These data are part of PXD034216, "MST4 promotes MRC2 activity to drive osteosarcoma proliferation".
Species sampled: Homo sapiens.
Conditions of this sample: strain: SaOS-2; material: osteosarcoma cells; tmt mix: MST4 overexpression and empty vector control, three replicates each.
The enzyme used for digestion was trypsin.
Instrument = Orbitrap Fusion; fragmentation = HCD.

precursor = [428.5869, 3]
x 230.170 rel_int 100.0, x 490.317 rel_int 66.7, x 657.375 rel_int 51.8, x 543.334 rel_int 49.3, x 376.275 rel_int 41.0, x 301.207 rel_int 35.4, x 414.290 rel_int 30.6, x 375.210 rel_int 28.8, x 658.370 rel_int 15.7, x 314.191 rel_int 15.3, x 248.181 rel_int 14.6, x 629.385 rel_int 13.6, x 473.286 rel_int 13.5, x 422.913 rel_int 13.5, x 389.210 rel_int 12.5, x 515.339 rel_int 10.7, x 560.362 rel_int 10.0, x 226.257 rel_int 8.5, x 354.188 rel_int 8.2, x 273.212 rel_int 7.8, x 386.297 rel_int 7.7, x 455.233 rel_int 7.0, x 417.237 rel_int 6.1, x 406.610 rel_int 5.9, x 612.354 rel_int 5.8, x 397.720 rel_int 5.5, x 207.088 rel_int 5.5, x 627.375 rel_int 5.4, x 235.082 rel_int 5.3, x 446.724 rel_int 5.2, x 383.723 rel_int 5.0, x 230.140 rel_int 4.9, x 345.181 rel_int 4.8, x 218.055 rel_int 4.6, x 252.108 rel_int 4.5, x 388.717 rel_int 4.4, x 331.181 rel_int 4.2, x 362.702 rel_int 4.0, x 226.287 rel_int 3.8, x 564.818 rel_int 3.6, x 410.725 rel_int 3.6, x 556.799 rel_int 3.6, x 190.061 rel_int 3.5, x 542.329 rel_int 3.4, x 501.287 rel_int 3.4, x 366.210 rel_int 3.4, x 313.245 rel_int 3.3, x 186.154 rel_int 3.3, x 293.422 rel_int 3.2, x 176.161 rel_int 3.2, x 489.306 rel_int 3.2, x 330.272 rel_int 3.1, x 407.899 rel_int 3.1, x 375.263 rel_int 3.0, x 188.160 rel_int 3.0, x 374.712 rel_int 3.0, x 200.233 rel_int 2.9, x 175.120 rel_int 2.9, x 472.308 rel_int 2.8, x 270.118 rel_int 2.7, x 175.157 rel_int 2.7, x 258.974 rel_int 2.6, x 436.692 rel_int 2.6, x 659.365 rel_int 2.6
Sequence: [+229.1629]-AIENHNK[+229.1629]
Conf.: confident
Not ruled out: none
Theoretical neutral mass: 1282.7399 Da | Error: -0.8 ppm | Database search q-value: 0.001 | Source protein: E3 SUMO-protein ligase NSE2 (NSMCE2, Q96MF7) | Precursor neutral mass: 1282.739 Da | Order not fixed by the main ion series: none
Peak identities:
x 230.170 rel_int 100.0 ann whole tag, x 490.317 rel_int 66.7 ann y2, x 657.375 rel_int 51.8 ann b4, x 543.334 rel_int 49.3 ann b3, x 376.275 rel_int 41.0 ann y1, x 301.207 rel_int 35.4 ann b1, x 414.290 rel_int 30.6 ann b2, x 375.210 rel_int 28.8 ann unassigned, x 658.370 rel_int 15.7 ann unassigned, x 314.191 rel_int 15.3 ann y3 2+, x 248.181 rel_int 14.6 ann unassigned, x 629.385 rel_int 13.6 ann unassigned, x 473.286 rel_int 13.5 ann y2-NH3, x 422.913 rel_int 13.5 ann parent-NH3 3+, x 389.210 rel_int 12.5 ann b5-NH3 2+, x 515.339 rel_int 10.7 ann a3, x 560.362 rel_int 10.0 ann unassigned, x 226.257 rel_int 8.5 ann unassigned, x 354.188 rel_int 8.2 ann unassigned, x 273.212 rel_int 7.8 ann a1, x 386.297 rel_int 7.7 ann a2, x 455.233 rel_int 7.0 ann unassigned, x 417.237 rel_int 6.1 ann unassigned, x 406.610 rel_int 5.9 ann unassigned, x 612.354 rel_int 5.8 ann unassigned, x 397.720 rel_int 5.5 ann b5 2+, x 207.088 rel_int 5.5 ann unassigned, x 627.375 rel_int 5.4 ann y3, x 235.082 rel_int 5.3 ann unassigned, x 446.724 rel_int 5.2 ann unassigned, x 383.723 rel_int 5.0 ann unassigned, x 230.140 rel_int 4.9 ann unassigned, x 345.181 rel_int 4.8 ann unassigned, x 218.055 rel_int 4.6 ann unassigned, x 252.108 rel_int 4.5 ann internal NH, x 388.717 rel_int 4.4 ann b5-H2O 2+, x 331.181 rel_int 4.2 ann unassigned, x 362.702 rel_int 4.0 ann y4-NH3 2+, x 226.287 rel_int 3.8 ann unassigned, x 564.818 rel_int 3.6 ann unassigned, x 410.725 rel_int 3.6 ann unassigned, x 556.799 rel_int 3.6 ann unassigned, x 190.061 rel_int 3.5 ann unassigned, x 542.329 rel_int 3.4 ann unassigned, x 501.287 rel_int 3.4 ann unassigned, x 366.210 rel_int 3.4 ann unassigned, x 313.245 rel_int 3.3 ann unassigned, x 186.154 rel_int 3.3 ann unassigned, x 293.422 rel_int 3.2 ann unassigned, x 176.161 rel_int 3.2 ann unassigned, x 489.306 rel_int 3.2 ann unassigned, x 330.272 rel_int 3.1 ann unassigned, x 407.899 rel_int 3.1 ann unassigned, x 375.263 rel_int 3.0 ann unassigned, x 188.160 rel_int 3.0 ann unassigned, x 374.712 rel_int 3.0 ann unassigned, x 200.233 rel_int 2.9 ann unassigned, x 175.120 rel_int 2.9 ann unassigned, x 472.308 rel_int 2.8 ann y2-H2O, x 270.118 rel_int 2.7 ann unassigned, x 175.157 rel_int 2.7 ann unassigned, x 258.974 rel_int 2.6 ann unassigned, x 436.692 rel_int 2.6 ann unassigned, x 659.365 rel_int 2.6 ann unassigned